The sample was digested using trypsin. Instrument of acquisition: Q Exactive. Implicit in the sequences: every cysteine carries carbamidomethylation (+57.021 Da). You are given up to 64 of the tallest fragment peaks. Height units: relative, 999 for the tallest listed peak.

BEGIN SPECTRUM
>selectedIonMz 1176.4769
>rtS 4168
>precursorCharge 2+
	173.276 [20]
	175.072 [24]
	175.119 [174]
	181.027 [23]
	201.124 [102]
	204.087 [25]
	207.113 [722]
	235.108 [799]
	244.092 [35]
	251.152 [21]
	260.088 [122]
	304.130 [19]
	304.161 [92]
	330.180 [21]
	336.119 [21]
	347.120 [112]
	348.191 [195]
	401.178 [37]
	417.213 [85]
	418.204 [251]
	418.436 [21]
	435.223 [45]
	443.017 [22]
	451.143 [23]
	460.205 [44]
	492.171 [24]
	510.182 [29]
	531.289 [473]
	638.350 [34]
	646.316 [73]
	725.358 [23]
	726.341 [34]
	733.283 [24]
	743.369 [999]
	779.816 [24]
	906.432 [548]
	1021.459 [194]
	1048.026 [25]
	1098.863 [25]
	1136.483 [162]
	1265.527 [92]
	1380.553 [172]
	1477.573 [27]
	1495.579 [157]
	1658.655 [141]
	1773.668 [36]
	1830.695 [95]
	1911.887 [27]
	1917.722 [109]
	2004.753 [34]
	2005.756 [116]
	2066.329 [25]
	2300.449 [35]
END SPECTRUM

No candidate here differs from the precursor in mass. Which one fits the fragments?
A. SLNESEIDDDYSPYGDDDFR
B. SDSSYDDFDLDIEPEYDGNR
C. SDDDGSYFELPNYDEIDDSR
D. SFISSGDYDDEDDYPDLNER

Candidate D, SFISSGDYDDEDDYPDLNER.

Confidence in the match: 0.99
Identified fragments: 743.369 [y6+], 235.108 [b2+], 207.113 [a2+], 906.432 [y7+], 531.289 [y4+], 418.204 [y3+], 348.191 [b3+], 1021.459 [y8+], 175.119 [y1+], 1380.553 [y11+], 1136.483 [y9+], 1495.579 [y12+], 1658.655 [y13+], 260.088 [internal-SGD], 347.120 [internal-SSGD], 1917.722 [y16+], 201.124 [internal-IS], 1830.695 [y15+], 304.161 [y2+], 1265.527 [y10+], 417.213 [b4-H2O+], 646.316 [y5+], 435.223 [b4+], 401.178 [y3-NH3+], 1773.668 [y14+], 244.092 [internal-NE], 726.341 [y6-NH3+], 2004.753 [y17+], 1477.573 [y12-H2O+], 175.072 [internal-SS], 725.358 [y6-H2O+], 451.143 [internal-GDYD], 330.180 [b3-H2O+], 336.119 [internal-GDY]